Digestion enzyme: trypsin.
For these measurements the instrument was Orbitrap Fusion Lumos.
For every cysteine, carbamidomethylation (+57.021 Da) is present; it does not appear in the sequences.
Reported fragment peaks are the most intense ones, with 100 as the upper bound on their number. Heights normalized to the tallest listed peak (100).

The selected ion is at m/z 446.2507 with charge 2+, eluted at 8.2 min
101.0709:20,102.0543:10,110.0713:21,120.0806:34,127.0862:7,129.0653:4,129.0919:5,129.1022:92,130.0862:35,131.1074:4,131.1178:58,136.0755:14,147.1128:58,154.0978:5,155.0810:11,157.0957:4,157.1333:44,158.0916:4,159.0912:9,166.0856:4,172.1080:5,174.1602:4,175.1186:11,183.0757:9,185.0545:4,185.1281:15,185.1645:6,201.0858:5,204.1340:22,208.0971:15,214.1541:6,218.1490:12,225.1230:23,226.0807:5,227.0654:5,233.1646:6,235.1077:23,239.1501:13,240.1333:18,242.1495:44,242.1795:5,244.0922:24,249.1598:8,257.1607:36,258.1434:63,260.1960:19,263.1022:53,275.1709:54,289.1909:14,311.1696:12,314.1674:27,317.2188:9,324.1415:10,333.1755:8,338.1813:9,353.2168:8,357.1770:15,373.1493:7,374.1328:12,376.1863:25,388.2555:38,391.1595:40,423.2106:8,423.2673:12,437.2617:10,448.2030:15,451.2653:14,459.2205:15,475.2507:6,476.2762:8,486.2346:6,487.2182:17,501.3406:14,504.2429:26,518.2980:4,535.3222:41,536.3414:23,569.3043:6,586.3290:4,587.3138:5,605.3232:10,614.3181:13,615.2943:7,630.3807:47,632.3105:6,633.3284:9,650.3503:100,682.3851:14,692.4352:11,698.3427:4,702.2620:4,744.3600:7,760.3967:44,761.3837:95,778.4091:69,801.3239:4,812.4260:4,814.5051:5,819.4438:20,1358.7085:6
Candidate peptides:
- IQDFLQK (confident)
Calculated mass: 890.4862 Da
Intensity explained: 57%
Observed mass: 890.487 Da
Order not fixed by the main ion series: none
Peak labels: {"147.1128": "y1", "275.1709": "y2", "388.2555": "y3", "535.3222": "y4", "650.3503": "y5", "778.4091": "y6", "242.1495": "b2", "357.1770": "b3", "504.2429": "b4", "129.1022": "y1-H2O", "130.0862": "y1-NH3", "257.1607": "y2-H2O", "258.1434": "y2-NH3", "518.2980": "y4-NH3", "633.3284": "y5-NH3", "760.3967": "y6-H2O", "761.3837": "y6-NH3", "225.1230": "b2-NH3", "486.2346": "b4-H2O", "487.2182": "b4-NH3", "214.1541": "a2", "235.1077": "int(DF-CO)", "244.0922": "int(QD)", "263.1022": "int(DF)", "376.1863": "int(DFL)", "391.1595": "int(QDF)", "101.0709": "Q immonium", "120.0806": "F immonium"}